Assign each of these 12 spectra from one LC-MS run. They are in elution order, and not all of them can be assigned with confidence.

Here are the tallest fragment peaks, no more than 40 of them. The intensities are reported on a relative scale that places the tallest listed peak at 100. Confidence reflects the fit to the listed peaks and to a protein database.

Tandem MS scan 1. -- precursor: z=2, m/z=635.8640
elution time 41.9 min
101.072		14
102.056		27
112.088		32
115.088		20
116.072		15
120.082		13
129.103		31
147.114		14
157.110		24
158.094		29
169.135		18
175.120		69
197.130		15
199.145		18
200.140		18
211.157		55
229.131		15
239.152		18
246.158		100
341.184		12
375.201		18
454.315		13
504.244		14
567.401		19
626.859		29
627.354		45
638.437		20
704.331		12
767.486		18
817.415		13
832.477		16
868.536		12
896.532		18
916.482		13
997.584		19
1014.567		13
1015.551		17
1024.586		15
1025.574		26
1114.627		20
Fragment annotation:
  175.120 y1 +R
  246.158 y2 +A
  375.201 y3 +E
  504.244 y4 +E
  704.331 y6 +AQ(deam)
  817.415 y7 +L
  916.482 y8 +V
  1015.551 y9 +V
  1114.627 y10 +V
  454.315 b4
  567.401 b5 +L
  638.437 b6 +A
  767.486 b7 +Q(deam)
  896.532 b8 +E
  1025.574 b9 +E
  157.110 y1-H2O
  158.094 y1-NH3
  229.131 y2-NH3
  239.152 b2-NH3
  868.536 a8
  997.584 a9
  626.859 parent-H2O^2+
  627.354 parent-NH3^2+
  199.145 internal-VV
  102.056 imm E
  112.088 imm R-NH3
Call: RVVVLAQ(deam)EEAR (prob. 0.99)
Precursor mass error: +7.4 ppm
Explained intensity: 71%
Bond coverage: 10 of 10
From protein: ATP-dependent Clp protease ATP-binding subunit ClpC1 (clpC1, A0R574)
Protein positions: 11-21
Taxon: Mycolicibacterium smegmatis

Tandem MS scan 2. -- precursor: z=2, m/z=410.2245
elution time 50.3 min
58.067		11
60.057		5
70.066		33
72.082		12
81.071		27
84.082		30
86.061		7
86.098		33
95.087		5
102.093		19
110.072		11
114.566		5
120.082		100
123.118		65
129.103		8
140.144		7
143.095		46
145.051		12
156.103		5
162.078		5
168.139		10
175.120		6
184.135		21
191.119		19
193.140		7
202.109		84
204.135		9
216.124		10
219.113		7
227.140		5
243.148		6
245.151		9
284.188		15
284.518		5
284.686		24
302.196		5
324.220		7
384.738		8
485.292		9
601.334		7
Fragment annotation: none
Call: no reliable match

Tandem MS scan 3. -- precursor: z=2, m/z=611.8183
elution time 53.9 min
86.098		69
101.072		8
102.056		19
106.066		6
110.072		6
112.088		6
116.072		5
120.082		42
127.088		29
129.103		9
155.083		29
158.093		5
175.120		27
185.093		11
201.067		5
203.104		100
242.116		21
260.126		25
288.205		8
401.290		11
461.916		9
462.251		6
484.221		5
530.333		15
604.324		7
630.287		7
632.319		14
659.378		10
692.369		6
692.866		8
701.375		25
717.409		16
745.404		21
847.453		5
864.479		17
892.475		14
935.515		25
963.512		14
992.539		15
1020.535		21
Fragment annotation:
  203.104 y2 +PS
  260.126 y3 +G
  632.319 b6
  745.404 b7 +I
  892.475 b8 +F
  963.512 b9 +A
  1020.535 b10 +G
  185.093 y2-H2O
  242.116 y3-H2O
  604.324 a6
  717.409 a7
  864.479 a8
  935.515 a9
  992.539 a10
  127.088 internal-GP-CO
  155.083 internal-GP
  86.098 imm L/I
  112.088 imm R-NH3
  120.082 imm F
Call: RPSGSFIFAGPS (prob. 0.90)
Precursor mass error: +6.4 ppm
Explained intensity: 70%
Bond coverage: 5 of 11
From protein: ATP-dependent Clp protease ATP-binding subunit ClpC1 (clpC1, A0R574)
Protein positions: 544-555
Taxon: Mycolicibacterium smegmatis
Cleavage: one end was not made by the enzyme

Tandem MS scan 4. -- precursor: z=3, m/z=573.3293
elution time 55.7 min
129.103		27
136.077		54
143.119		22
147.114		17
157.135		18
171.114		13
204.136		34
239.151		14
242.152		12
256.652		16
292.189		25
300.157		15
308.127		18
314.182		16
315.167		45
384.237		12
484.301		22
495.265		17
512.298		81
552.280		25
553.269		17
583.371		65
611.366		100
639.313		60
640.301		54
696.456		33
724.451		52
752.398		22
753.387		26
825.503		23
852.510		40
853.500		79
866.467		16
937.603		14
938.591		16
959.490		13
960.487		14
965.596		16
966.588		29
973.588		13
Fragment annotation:
  147.114 y1 +K
  204.136 y2 +G
  553.269 y5 +GYQ(deam)
  640.301 y6 +S
  753.387 y7 +L
  866.467 y8 +L
  384.237 b3 +VRQ
  512.298 b4 +Q
  256.652 b4^2+
  611.366 b5 +V
  724.451 b6 +I
  852.510 b7 +Q
  965.596 b8 +L
  129.103 y1-H2O
  315.167 y3-H2O
  239.151 b2-NH3
  495.265 b4-NH3
  484.301 a4
  583.371 a5
  696.456 a6
  937.603 a8
  242.152 internal-IQ
  308.127 internal-SGY
  136.077 imm Y
Call: VRQQVIQLLSGYQ(deam)GK (prob. 0.30); or VRQQVIQ(deam)LLSGYQGK (prob. 0.20); or something else (prob. 0.50)
The peaks do not settle the modification site.

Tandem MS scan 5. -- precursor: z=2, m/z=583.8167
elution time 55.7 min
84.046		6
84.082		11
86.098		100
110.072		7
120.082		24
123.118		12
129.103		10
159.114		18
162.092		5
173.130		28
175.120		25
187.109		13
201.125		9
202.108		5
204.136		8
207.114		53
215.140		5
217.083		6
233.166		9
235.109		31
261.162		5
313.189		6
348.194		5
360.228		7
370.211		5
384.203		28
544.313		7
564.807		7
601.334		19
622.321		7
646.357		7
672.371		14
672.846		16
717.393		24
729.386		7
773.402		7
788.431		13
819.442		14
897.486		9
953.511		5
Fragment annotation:
  204.136 y2 +GK
  360.228 y4 +GV
  544.313 y6 +PS
  601.334 y7 +G
  672.371 y8 +A
  819.442 y9 +F
  235.109 b2 +SF
  348.194 b3 +I
  129.103 y1-H2O
  187.109 y2-NH3
  207.114 a2
  233.166 internal-FI-CO
  261.162 internal-FI
  84.082 imm K-NH3
  86.098 imm L/I
  120.082 imm F
Call: SFIFAGPSGVGK (prob. 0.99)
Precursor mass error: +4.9 ppm
Explained intensity: 55%
Bond coverage: 7 of 11
From protein: ATP-dependent Clp protease ATP-binding subunit ClpC1 (clpC1, A0R574)
Protein positions: 548-559
Taxon: Mycolicibacterium smegmatis
Cleavage: one end was not made by the enzyme

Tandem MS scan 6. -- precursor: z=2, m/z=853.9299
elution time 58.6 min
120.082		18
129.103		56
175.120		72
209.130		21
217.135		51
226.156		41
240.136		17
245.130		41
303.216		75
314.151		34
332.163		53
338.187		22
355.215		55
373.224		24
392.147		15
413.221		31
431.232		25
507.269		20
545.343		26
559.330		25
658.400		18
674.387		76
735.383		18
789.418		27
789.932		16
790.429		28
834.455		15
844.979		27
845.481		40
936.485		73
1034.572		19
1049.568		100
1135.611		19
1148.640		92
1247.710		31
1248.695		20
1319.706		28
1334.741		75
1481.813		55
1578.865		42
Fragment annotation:
  175.120 y1 +R
  507.269 y4 +QFG
  735.383 y6 +LD
  834.455 y7 +V
  1034.572 y9 +SL
  1135.611 y10 +T
  1319.706 y12 +PS
  120.082 imm F
Call: ESGNPSTSLVLDQFGR (prob. 0.90)
Precursor mass error: +10.6 ppm
Explained intensity: 14%
Bond coverage: 7 of 15
From protein: ATP-dependent Clp protease ATP-binding subunit ClpC1 (clpC1, A0R574)
Protein positions: 161-176
Taxon: Mycolicibacterium smegmatis
Cleavage: one end was not made by the enzyme

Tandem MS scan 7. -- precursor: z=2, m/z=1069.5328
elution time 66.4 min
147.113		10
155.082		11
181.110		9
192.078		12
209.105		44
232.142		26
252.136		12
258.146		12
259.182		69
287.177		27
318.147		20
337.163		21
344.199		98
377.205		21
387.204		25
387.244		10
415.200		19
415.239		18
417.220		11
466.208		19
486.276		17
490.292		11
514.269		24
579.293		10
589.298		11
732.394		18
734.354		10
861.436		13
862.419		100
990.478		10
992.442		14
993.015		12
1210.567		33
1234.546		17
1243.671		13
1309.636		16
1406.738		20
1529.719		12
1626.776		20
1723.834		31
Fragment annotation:
  147.113 y1 +K
  377.205 y3 +TE
  490.292 y4 +L
  732.394 y7 +GGQ
  861.436 y8 +E
  990.478 y9 +E
  1210.567 y11 +GY
  1309.636 y12 +V
  1529.719 y14 +GY
  1626.776 y15 +P
  1723.834 y16 +P
  862.419 y16^2+
  287.177 b2 +(+26)-LF
  344.199 b3 +G
  415.239 b4 +A
  258.146 y2-H2O
  259.182 a2
  387.244 a4
  155.082 internal-PG
  252.136 internal-PPG
  318.147 internal-PGY
  415.200 internal-PPGY
  514.269 internal-PPGYV
Call: (+26)-LFGAPPGYVGYEEGGQLTEK (prob. 0.85); or something else (prob. 0.15)
Precursor mass error: +6.7 ppm
Explained intensity: 68%
Bond coverage: 13 of 19
From protein: ATP-dependent Clp protease ATP-binding subunit ClpC1 (clpC1, A0R574)
Protein positions: 594-613
Taxon: Mycolicibacterium smegmatis

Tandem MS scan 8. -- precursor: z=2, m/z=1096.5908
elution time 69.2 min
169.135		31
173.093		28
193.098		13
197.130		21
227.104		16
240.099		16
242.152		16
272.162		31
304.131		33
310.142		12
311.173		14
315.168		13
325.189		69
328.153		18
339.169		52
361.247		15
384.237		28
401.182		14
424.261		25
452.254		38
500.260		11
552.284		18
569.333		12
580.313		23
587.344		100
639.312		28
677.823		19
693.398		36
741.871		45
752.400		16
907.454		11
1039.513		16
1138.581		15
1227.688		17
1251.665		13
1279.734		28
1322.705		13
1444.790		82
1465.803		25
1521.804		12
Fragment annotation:
  1279.734 y11
  1465.803 y13 +GE
  304.131 b2 +(fo)-FQ
  401.182 b3 +P
  500.260 b4 +V
Call: (fo)-FQPVQVGEPTVEHTIEILK (prob. 0.35); or something else (prob. 0.65)

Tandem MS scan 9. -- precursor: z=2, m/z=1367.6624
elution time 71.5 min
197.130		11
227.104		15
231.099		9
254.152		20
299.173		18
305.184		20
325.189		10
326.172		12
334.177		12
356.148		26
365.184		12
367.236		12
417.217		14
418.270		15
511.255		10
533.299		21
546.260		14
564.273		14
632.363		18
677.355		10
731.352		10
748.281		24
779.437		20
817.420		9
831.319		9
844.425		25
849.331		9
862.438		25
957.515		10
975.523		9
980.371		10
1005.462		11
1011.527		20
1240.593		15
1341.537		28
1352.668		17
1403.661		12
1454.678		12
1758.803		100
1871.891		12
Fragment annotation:
  305.184 y3 +SAK
  418.270 y4 +I
  533.299 y5 +D
  632.363 y6 +V
  779.437 y7 +F
  1011.527 y9 +TM
  1240.593 y12 +GGD
  1403.661 y13 +Y
  1758.803 y16 +PEE
  1871.891 y17 +I
  299.173 b3 +GQL
  862.438 b8
  975.523 b9 +I
  511.255 b5-H2O
  844.425 b8-H2O
  957.515 b9-H2O
  227.104 internal-PE
  231.099 internal-TE
  334.177 internal-YGL
  356.148 internal-PEE
Call: GQLTEYGLIPEEYGGDTMFVDISAK isolated at M+1 (prob. 0.90)
Explained intensity: 60%
Bond coverage: 11 of 24
From protein: Translation initiation factor IF-2 (infB, I7FJV9)
Protein positions: 557-581
Taxon: Mycolicibacterium smegmatis

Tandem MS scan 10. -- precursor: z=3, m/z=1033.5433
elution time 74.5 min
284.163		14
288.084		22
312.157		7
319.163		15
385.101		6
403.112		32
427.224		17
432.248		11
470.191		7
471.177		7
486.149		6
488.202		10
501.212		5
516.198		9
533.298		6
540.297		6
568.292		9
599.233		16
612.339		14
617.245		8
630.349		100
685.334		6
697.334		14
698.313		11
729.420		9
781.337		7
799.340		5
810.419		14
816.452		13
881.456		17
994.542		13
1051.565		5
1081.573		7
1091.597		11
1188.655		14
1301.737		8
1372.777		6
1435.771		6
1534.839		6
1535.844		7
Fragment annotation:
  319.163 y3 +DGK
  432.248 y4 +L
  533.298 y5 +T
  630.349 y6 +P
  729.420 y7 +V
  816.452 y8 +S
  1188.655 y12
  1301.737 y13 +L
  1372.777 y14 +A
  1091.597 y21^2+
  288.084 b3 +DGD
  403.112 b4 +D
  516.198 b5 +L
  617.245 b6 +T
  612.339 y6-H2O
  385.101 b4-H2O
  599.233 b6-H2O
  488.202 a5
  284.163 internal-PVS
  427.224 internal-PTLD
  501.212 internal-SFHE
  568.292 internal-PVSFH
  697.334 internal-PVSFHE
Call: DGDDLTVTVPVSFHELALGTTLSVPTLDGK isolated at M+1 (prob. 0.90)
Explained intensity: 73%
Bond coverage: 14 of 29
From protein: Chaperone protein DnaJ (dnaJ, A0QQD0)
Protein positions: 287-316
Taxon: Mycolicibacterium smegmatis

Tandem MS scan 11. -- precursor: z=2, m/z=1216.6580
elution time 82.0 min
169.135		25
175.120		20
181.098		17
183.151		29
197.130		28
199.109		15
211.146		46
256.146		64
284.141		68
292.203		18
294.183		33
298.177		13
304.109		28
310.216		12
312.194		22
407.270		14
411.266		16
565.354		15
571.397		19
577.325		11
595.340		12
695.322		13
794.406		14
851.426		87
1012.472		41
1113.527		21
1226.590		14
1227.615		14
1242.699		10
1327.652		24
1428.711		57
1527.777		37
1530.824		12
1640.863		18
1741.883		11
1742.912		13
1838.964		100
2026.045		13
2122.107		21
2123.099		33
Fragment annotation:
  175.120 y1 +R
  571.397 y5
  1242.699 y11
  1640.863 y14-NH3
  1428.711 b13-NH3
Call: ALPVTYAGQTWWAAVEDIGLLR isolated at M+2 (prob. 0.40); or M(ox)RAPRPHAAGLNSAIALLEEAAR isolated at M+1 (prob. 0.05); or something else (prob. 0.55)
More than one peptide fits the precursor and some of the fragments.

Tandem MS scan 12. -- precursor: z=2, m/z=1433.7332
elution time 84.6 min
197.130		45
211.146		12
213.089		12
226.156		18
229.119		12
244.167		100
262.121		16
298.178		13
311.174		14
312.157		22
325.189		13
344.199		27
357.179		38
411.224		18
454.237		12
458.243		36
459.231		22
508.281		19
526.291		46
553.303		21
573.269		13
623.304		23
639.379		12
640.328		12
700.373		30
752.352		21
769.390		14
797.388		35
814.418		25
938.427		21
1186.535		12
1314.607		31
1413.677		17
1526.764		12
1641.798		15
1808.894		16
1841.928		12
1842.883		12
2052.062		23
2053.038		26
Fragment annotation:
  244.167 y2 +PK
  623.304 y5 +TYD
  752.352 y6 +E
  938.427 y7 +W
  1186.535 y9 +TF
  1314.607 y11 +GA
  1413.677 y12 +V
  1526.764 y13 +I
  1641.798 y14 +D
  1841.928 y16 +SL
  2052.062 y18 +PL
  357.179 b4
  454.237 b5 +P
  553.303 b6 +V
  700.373 b7 +F
  814.418 b8 +N
  226.156 y2-H2O
  797.388 b8-NH3
  197.130 internal-PV
  211.146 internal-PL
  213.089 internal-DP
  229.119 internal-ID
  262.121 internal-FN
  298.178 internal-PLS
  312.157 internal-DPV
  325.189 internal-NPL
  344.199 internal-PVF
  458.243 internal-PVFN
  526.291 internal-PLSLD
  639.379 internal-PLSLDI
Call: AGIDPVFNPLSLDIVGATFWETYDPK isolated at M+1 (prob. 0.99)
Explained intensity: 82%
Bond coverage: 15 of 25
From protein: Amino acid carrier protein (MSMEG_1052, A0QRB1)
Protein positions: 479-504
Taxon: Mycolicibacterium smegmatis

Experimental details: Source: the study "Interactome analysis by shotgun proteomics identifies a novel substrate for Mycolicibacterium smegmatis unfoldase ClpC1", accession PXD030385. The origin of the sample is Mycolicibacterium smegmatis MC2 155. Sample details: strain: MC2155; treatment: anti-FLAG co-immunoprecipitation. Digested with trypsin. Measured on Q Exactive.